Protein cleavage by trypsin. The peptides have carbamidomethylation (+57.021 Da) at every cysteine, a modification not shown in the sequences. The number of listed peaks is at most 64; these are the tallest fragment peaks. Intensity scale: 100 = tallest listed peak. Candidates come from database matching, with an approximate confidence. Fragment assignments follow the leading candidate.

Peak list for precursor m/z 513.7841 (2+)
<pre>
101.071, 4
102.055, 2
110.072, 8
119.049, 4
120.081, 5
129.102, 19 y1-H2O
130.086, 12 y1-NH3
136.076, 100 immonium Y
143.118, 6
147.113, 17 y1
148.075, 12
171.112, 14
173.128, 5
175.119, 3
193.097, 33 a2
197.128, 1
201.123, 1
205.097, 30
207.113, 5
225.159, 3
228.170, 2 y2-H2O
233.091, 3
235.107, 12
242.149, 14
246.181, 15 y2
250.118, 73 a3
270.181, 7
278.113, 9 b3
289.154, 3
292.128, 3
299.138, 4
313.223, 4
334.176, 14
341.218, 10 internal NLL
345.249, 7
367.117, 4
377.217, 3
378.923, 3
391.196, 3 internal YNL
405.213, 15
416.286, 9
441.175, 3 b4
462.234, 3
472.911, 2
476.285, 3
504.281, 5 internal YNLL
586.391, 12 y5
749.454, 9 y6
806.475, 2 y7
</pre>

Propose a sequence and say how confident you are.
YGGYNLLVK
Posterior probability: 98%

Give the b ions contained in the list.
b3 and b4.